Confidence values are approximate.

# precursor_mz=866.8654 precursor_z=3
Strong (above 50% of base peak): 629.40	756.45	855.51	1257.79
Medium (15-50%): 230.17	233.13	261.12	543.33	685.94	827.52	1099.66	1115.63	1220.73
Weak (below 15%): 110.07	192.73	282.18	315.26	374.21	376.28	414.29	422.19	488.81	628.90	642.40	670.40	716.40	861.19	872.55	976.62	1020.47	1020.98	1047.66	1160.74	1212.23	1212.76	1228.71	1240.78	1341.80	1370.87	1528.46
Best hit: (tmt)-IAEVGGVPYLLPLANK(tmt)EK(tmt)
Confidence: confident, 99%
Modified residues: a TMT 6/10/11-plex tag on the N-terminus, a TMT 6/10/11-plex tag on K16 and a TMT 6/10/11-plex tag on K18; Monoisotopic mass: 2597.5765 Da; Share of listed intensity explained: 85%; Bond coverage: 12 of 17; Protein match: Chromosome 11 open reading frame 54 (CD1H11orf54, A0ABI7XIT2); Protein positions: 42-59; Organism: Felis catus
Peak labels: 230.17 = whole tag, 233.13 = int(PY-CO), 261.12 = int(PY), 282.18 = int(PLA), 315.26 = a1+, 374.21 = int(PYL), 376.28 = y1+, 414.29 = b2+, 488.81 = y4++, 543.33 = b3+, 629.40 = y7++, 642.40 = b4+, 685.94 = y8++, 756.45 = b6+, 827.52 = a7+, 855.51 = b7+, 861.19 = parent-NH3+++, 872.55 = y11++, 976.62 = y4+, 1047.66 = y5+, 1115.63 = b9+, 1160.74 = y6+, 1228.71 = b10+, 1240.78 = y7-NH3+, 1257.79 = y7+, 1341.80 = b11+, 1370.87 = y8+

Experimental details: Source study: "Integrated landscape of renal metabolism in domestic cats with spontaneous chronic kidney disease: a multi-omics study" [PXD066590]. Sample source (organism): Felis catus. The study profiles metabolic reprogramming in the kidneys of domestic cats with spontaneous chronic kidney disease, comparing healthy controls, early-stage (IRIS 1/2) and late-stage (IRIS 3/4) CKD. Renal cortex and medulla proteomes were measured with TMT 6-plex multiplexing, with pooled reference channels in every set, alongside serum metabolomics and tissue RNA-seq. The proteins underwent trypsin digestion. Spectrometer: Orbitrap Fusion Lumos.